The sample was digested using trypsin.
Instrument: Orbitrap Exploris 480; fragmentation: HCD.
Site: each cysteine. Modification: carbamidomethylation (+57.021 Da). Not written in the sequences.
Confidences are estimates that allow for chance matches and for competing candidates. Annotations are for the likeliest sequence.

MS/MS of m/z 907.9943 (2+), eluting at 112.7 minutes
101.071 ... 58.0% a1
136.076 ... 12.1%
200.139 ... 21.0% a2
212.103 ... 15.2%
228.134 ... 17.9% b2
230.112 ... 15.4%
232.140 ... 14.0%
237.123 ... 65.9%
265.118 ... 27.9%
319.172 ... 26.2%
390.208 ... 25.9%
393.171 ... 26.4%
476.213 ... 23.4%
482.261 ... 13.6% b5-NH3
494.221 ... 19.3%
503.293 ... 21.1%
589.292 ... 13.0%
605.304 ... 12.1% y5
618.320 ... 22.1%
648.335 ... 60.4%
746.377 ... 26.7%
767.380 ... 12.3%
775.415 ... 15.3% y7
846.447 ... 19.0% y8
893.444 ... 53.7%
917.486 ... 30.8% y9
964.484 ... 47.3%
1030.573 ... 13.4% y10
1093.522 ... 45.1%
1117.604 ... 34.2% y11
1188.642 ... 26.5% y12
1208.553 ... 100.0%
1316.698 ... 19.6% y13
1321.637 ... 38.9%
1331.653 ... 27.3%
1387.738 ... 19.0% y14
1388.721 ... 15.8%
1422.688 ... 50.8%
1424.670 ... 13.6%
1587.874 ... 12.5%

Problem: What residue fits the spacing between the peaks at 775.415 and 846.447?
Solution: Difference 71.032, in line with alanine (A) (residue mass 71.037).

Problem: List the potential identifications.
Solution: QVSLAQASLAAAVQQMAK
Estimated probability: 99%
Looks chimeric with: TYQTLDEAFQDLASGR [z=2] - y2 = 232.14 | b2 = 265.12 | y3 = 319.17 | y4 = 390.21 | b4 = 494.22 | y5 = 503.29 | y6 = 618.32 | y7 = 746.38 | y8 = 893.44 | y9 = 964.48 | y10 = 1093.52 | y11 = 1208.55 | y12 = 1321.64 | y13 = 1422.69